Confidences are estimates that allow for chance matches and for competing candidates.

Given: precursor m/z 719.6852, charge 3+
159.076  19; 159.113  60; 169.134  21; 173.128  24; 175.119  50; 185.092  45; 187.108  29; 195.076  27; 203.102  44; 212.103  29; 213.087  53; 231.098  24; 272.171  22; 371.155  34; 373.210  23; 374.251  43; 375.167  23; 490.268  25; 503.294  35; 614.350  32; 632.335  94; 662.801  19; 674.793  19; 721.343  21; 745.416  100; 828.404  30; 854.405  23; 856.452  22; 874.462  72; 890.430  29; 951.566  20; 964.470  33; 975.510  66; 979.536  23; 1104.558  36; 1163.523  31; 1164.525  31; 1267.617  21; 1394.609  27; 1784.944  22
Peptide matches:
* ETSAIKEMYETELEEARK (0.99)
Calculated monoisotopic mass: 2156.0307 Da
Precursor mass error: +1.4 ppm
Fragment matches:
374.251 y(3)
503.294 y(4)
632.335 y(5)
745.416 y(6)
373.210 y(6)(2+)
874.462 y(7)
975.510 y(8)
1104.558 y(9)
1267.617 y(10)
828.404 y(13)(2+)
231.098 b(2)
890.430 b(8)
856.452 y(7)-H2O
213.087 b(2)-H2O
371.155 b(4)-H2O
1164.525 b(10)-H2O
1394.609 b(12)-H2O
203.102 a(2)
159.076 int(SA)

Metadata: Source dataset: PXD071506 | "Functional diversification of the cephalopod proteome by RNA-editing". Species in the dataset: Homo sapiens and Doryteuthis pealeii. The protease here was trypsin. Fragmentation by HCD; spectra measured on Orbitrap Exploris 480.